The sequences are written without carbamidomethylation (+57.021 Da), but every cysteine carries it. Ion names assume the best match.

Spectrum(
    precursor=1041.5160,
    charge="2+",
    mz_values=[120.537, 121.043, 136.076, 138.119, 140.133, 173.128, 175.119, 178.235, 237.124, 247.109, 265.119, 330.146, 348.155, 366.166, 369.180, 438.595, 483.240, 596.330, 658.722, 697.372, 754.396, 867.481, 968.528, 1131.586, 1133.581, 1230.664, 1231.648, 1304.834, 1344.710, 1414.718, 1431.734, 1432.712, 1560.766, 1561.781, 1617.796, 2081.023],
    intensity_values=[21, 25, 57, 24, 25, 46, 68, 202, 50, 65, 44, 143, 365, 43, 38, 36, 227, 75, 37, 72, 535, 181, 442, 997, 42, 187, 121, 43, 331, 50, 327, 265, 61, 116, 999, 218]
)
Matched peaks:
136.08: imm. Y
175.12: y1
237.12: a2
247.11: b2-H2O
265.12: b2
348.16: b3-H2O
366.17: b3
483.24: y4
596.33: y5
697.37: y6
754.40: y7
867.48: y8
968.53: y9
1131.59: y10
1230.66: y11
1344.71: y12
1414.72: y13-NH3
1431.73: y13
1560.77: y14
1617.80: y15
Suggested sequence: YTTVGESNVYTLGTIGNHR
Assignment confidence: 99%
Not ruled out: none close
Monoisotopic mass: 2081.0178 Da | Error: -0.2 ppm | Intensity explained: 79% | Cleavages seen: 15 of 18 | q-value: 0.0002 | Observed mass: 2081.017 Da | Residues whose order the peaks leave open: Y1-T2, G16-H18

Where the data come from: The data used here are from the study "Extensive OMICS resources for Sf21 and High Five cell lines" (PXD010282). Species in the dataset: Spodoptera frugiperda and Trichoplusia ni. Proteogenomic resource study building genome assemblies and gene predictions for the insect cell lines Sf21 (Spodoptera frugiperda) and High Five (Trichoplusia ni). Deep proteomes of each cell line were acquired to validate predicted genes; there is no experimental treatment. Sample conditions: strain: High Five; material: cells; extract: tryptic peptides, high pH reversed-phase prefractionated; method: MaxQuant Andromeda peak list, HCD FTMS. Protein cleavage by trypsin. Multiply charged fragments may be listed at their singly charged m/z, since the data were charge-deconvoluted.